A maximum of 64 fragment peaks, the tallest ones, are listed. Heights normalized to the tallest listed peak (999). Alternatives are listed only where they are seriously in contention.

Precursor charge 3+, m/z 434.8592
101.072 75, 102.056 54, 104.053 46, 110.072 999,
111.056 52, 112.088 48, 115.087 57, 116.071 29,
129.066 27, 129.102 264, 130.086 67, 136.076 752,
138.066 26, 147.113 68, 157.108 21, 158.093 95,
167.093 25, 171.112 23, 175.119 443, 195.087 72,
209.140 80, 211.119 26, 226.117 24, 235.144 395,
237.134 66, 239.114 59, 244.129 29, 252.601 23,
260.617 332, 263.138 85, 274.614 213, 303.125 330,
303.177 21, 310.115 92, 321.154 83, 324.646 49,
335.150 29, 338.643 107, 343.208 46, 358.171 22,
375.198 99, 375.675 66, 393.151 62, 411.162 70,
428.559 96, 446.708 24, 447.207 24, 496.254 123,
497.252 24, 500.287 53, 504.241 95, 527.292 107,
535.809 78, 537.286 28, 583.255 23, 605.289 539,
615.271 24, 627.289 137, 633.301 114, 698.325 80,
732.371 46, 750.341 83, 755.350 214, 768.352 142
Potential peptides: {"HGDTHGAMSAYR": 0.99}
Modified residues: none
Calculated mass: 1301.5571 Da
Precursor error: -1.0 ppm
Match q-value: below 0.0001
From protein: DnaJ domain protein (MXAN_3015, Q1D7Z9)
Organism: Myxococcus xanthus
Matched peaks: 175.119 y1, 496.254 y4, 627.289 y5, 698.325 y6, 755.350 y7, 446.708 y8++, 583.255 y11++, 195.087 b2, 310.115 b3, 411.162 b4, 274.614 b5++, 303.125 b6++, 338.643 b7++, 157.108 y1-H2O, 158.093 y1-NH3, 321.154 y2-NH3, 393.151 b4-H2O, 167.093 a2, 101.072 GA-CO internal, 129.066 GA internal, 211.119 TH-CO internal, 239.114 TH internal, 104.053 imm(M), 110.072 imm(H), 112.088 imm(R-NH3), 136.076 imm(Y), 447.207 y8++ 13C

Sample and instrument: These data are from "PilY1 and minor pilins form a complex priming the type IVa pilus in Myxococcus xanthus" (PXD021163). In terms of species, the sample is from Myxococcus xanthus DK 1622. Sample conditions: strain: DK1622 derivative. Digestion enzyme: trypsin. What were the spectra measured on? Q Exactive.